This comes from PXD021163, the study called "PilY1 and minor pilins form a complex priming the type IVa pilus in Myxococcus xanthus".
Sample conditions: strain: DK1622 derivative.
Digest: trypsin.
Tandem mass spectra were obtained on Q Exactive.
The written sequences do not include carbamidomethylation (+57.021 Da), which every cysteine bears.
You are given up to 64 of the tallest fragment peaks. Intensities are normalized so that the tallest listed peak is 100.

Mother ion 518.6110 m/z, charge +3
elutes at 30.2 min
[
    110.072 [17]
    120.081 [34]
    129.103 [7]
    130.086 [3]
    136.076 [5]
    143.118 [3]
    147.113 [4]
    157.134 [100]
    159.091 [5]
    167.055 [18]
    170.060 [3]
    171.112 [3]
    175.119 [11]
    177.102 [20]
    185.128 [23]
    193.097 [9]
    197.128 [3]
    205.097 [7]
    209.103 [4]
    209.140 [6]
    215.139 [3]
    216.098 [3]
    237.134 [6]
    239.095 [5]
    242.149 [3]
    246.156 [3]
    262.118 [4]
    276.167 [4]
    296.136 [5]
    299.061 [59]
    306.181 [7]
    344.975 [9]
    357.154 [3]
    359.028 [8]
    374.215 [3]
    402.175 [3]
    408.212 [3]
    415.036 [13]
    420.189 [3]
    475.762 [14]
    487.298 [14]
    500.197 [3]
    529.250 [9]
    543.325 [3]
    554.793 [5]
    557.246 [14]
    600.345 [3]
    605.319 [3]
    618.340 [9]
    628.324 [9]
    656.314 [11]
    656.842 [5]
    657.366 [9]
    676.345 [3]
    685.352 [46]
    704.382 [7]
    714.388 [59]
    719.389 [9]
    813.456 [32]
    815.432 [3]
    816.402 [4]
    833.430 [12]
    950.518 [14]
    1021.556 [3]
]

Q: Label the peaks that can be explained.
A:
110.072 imm. H
120.081 imm. F
143.118 int. LG-CO
157.134 a2
171.112 int. LG
175.119 y1
177.102 int. GF-CO
185.128 b2
197.128 int. LT-H2O
205.097 int. GF
209.103 int. AH
209.140 int. HV-CO
215.139 int. LT
237.134 int. HV
242.149 b3
262.118 int. GGF
276.167 y2
296.136 int. SAH
475.762 y10++
543.325 y5
554.793 y12++
600.345 y6
628.324 y13++
656.842 y14++
657.366 y7
676.345 y15-H2O++
685.352 y15++
714.388 y8
813.456 y9
950.518 y10
1021.556 y11

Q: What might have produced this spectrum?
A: ALGGFSAHVGGGPGLTR (confidence 0.99)

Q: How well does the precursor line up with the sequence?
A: Referenced to the computed m/z of 518.6110, the error is +0.1 ppm.

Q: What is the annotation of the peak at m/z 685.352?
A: m/z 685.352 = y15++; the last 15 residues (GGFSAHVGGGPGLTR), charge 2+.

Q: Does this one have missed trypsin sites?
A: Missed sites: 0.

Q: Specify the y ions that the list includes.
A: y1, y2, y5, y6, y7, y8, y9, y10, y11, y12, y13, y14 and y15.